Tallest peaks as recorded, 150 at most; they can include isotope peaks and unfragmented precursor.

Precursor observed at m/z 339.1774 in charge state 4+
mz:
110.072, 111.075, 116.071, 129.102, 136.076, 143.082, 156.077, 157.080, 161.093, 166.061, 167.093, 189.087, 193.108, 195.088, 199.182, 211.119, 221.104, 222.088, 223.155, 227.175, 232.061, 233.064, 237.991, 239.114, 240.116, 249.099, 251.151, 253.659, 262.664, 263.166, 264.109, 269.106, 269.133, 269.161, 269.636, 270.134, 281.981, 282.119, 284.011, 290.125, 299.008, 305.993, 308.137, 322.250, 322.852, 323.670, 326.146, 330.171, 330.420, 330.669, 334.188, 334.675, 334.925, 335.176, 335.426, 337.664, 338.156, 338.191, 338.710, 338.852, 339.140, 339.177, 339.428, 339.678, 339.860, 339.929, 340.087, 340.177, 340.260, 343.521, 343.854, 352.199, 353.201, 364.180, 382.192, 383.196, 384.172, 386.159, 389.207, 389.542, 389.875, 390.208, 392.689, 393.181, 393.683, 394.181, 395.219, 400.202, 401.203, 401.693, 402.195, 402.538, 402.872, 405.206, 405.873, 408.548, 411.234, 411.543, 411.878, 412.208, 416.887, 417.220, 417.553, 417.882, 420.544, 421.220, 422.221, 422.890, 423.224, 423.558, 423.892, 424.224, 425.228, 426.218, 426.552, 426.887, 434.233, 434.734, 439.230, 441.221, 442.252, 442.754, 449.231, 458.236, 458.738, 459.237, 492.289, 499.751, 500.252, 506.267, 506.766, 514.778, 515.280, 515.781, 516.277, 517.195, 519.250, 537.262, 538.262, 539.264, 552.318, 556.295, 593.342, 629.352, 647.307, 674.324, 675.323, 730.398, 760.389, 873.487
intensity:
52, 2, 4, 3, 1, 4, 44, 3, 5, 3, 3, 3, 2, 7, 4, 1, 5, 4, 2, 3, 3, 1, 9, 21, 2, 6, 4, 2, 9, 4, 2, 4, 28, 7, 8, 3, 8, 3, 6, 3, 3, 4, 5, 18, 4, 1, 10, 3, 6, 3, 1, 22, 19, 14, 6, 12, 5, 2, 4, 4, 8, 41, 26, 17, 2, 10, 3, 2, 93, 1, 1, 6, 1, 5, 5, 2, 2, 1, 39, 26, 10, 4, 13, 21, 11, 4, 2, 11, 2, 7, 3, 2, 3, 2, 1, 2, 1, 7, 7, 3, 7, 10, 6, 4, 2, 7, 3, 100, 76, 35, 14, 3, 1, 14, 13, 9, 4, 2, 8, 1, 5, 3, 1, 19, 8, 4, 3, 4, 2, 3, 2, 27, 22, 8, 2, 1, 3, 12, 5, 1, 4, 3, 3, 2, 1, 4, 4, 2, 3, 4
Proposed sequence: STHLLQHHMIH - 99%
PTMs: none
Mass error: +2.4 ppm
Intensity explained: 67%
Species: Homo sapiens
Peak identities: y10^3 422.89, y10^3 M+1 423.22, immonium H 110.07, y1 156.08, precursor^4 339.18, y9^3 389.21, y10^3 M+2 423.56, y4^2 269.13, y8^2 514.78, y9^3 M+1 389.54, precursor^4 M+1 339.43, y8^2 M+1 515.28, precursor-18^4 334.68, internal TH 239.11, y6-17^2 393.18, y7^2 458.24, precursor-18^4 M+1 334.93, precursor^4 M+2 339.68, y10^3 M+3 423.89, precursor-18^4 M+2 335.18, y4 537.26, y3 400.20, y6-17^2 M+1 393.68, y9^3 M+2 389.88, precursor^4 M+3 339.93, b3 326.15, y7^2 M+1 458.74, y8^2 M+2 515.78, y4^2 M+1 269.64, b4 439.23, y2 269.16, y6^2 401.69, b4-18 421.22, precursor-18^4 M+3 335.43, internal THL 352.20, y3-18 382.19, internal TH-18 221.10, b3-18 308.14, a2 161.09, y4 M+1 538.26, internal LL-28 199.18, y7^2 M+2 459.24, y2-18 251.15, y5 674.32, internal HM 269.11, b5 552.32, y6-17^2 M+2 394.18, y9^3 M+3 390.21, y6^2 M+1 402.20, b2 189.09, internal LL 227.18, y8-17^2 506.27, y4-18 519.25, y1 M+1 157.08, b4-18 M+1 422.22, y3-18 M+1 383.20, y8-17^2 M+1 506.77, immonium H M+1 111.08, y3 M+1 401.20, internal TH M+1 240.12, y8^3 M+1 343.85, y4 M+2 539.26, y8^3 343.52, internal THL M+1 353.20, a4 411.23, internal THL-18 334.19, internal TH-28 211.12

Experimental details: The specimen is from Homo sapiens. Which fragmentation method? HCD.